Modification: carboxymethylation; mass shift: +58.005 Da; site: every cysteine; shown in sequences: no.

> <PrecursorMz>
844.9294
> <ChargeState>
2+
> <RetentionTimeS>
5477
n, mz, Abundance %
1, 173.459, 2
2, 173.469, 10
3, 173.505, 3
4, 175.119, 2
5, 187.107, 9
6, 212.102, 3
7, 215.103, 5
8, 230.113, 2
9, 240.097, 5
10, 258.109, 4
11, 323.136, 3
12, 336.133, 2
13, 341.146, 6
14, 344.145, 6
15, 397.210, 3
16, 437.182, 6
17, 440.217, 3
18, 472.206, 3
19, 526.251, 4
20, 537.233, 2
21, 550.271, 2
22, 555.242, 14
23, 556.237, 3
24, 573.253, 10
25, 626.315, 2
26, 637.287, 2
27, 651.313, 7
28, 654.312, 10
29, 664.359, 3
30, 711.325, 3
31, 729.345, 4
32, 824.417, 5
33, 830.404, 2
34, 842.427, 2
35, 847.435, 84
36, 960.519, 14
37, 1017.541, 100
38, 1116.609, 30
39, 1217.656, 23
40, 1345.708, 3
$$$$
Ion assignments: y1 +R (175.12) | y2 +C (336.13) | y3 +T (437.18) | y4 +L (550.27) | y5 +T (651.31) | y7 +PV (847.44) | y8 +L (960.52) | y9 +G (1017.54) | y10 +V (1116.61) | y11 +T (1217.66) | y12 +Q (1345.71) | b2 +DV (215.10) | b3 +E (344.15) | b4 +Q (472.21) | b5 +T (573.25) | b7 +VG (729.35) | b8 +L (842.43) | y7-NH3 (830.40) | y12-H2O(2+) (664.36) | b5-H2O (555.24) | b6-H2O (654.31) | b7-H2O (711.33) | b8-H2O (824.42) | a2 (187.11) | internal QT-H2O (212.10) | internal QT (230.11) | internal EQ-H2O (240.10) | internal EQ (258.11)
What it could be:
- DVEQTVGLPVTLTCR | 99%
Chemical formula: C71H121N19O26S
Theoretical neutral mass: 1687.8451 Da
Share of listed intensity explained: 90%
Backbone bonds with an ion: 12 of 14
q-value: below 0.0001
Order taken from the database: D1-V2, P9-V10

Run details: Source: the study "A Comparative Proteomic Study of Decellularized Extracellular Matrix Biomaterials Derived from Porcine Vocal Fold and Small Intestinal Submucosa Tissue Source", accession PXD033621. organism=Sus scrofa. Sample conditions: material: vocal fold; treatment: decellularized. Peptides were generated by digestion with trypsin. The instrument in this experiment was Orbitrap Fusion.